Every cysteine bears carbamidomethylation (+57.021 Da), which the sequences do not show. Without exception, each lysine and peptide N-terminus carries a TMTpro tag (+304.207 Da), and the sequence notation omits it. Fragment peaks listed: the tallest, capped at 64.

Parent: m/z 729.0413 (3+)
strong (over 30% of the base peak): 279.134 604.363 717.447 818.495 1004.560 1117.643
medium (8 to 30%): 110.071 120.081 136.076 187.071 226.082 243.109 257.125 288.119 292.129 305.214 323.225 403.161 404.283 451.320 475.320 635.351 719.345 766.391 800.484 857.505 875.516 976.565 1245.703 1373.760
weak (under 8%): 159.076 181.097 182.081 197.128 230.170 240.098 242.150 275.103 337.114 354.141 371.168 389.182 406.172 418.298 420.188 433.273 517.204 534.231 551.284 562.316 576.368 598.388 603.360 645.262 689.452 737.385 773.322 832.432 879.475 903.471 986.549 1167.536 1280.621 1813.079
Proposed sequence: VAEITGEIQQYQNQPY
Certainty: 0.99
Formula: C91[13C]7H150N22[15N]2O32
Theoretical neutral mass: 2184.1024 Da
Error: -0.1 ppm
Explained intensity: 74%
Backbone bonds with an ion: 12 of 15
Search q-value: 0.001
Residues whose order the peaks leave open: Y11-Q14
Fragment ions: 182.081 y1, 279.134 y2, 404.283 b1, 475.320 b2, 604.363 b3, 717.447 b4, 818.495 b5, 875.516 b6, 1004.560 b7, 1117.643 b8, 1245.703 b9, 1373.760 b10, 389.182 y3-H2O, 800.484 b5-H2O, 857.505 b6-H2O, 986.549 b7-H2O, 576.368 a3, 689.452 a4, 976.565 a7, 159.076 int. TG, 187.071 int. GE, 242.150 int. IQ, 243.109 int. QN, 257.125 int. QQ, 288.119 int. TGE, 292.129 int. QY, 371.168 int. QNQ, 406.172 int. YQN, 420.188 int. QQY, 534.231 int. QYQN, 136.076 imm Y, 305.214 whole tag

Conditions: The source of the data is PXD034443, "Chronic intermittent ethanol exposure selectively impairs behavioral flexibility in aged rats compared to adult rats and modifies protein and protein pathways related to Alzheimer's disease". The origin of the sample is Rattus norvegicus. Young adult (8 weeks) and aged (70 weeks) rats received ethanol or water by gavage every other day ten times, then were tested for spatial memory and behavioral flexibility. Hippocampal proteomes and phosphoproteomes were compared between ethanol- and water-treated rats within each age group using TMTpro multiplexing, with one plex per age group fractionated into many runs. Experimental condition: material: hippocampus; time: young adult (8 weeks old at start); tmt mix: ethanol gavage and water gavage rats; fraction: 19. Enzyme used for proteolysis: trypsin. The data come from Q Exactive HF.